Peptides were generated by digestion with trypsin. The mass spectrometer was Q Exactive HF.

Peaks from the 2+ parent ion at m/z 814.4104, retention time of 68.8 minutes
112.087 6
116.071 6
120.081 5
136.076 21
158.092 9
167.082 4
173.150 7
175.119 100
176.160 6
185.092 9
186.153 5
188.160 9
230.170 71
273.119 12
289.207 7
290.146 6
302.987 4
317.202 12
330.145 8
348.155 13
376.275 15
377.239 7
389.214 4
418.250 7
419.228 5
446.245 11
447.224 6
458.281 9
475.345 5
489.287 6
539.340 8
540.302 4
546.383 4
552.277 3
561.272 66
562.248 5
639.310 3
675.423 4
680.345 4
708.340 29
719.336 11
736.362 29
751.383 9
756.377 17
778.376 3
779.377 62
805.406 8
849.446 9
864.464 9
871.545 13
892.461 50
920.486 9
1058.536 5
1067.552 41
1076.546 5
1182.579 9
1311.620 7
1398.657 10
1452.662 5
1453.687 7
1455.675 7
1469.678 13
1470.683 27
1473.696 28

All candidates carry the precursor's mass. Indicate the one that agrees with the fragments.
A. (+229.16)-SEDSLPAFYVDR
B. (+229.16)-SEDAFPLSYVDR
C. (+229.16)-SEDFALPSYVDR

C

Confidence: 99%
Peak annotations: [(112.09, "immonium R-NH3"), (120.08, "immonium F"), (136.08, "immonium Y"), (158.09, "y1-NH3"), (167.08, "internal-PS-H2O"), (175.12, "y1"), (185.09, "internal-PS"), (230.17, "cleaved tag"), (273.12, "y2-NH3"), (289.21, "a1"), (290.15, "y2"), (317.20, "b1"), (330.15, "internal-PSY-H2O"), (348.16, "internal-PSY"), (389.21, "y3"), (418.25, "a2"), (446.25, "b2"), (447.22, "internal-DFAL"), (552.28, "y4"), (561.27, "b3"), (562.25, "internal-PSYVD"), (639.31, "y5"), (680.35, "a4"), (708.34, "b4"), (719.34, "y6-NH3"), (736.36, "y6"), (751.38, "a5"), (779.38, "b5"), (805.41, "parent-H2O++"), (849.45, "y7"), (864.46, "a6"), (892.46, "b6"), (920.49, "y8"), (1058.54, "b8-H2O"), (1067.55, "y9"), (1076.55, "b8"), (1182.58, "y10"), (1311.62, "y11")]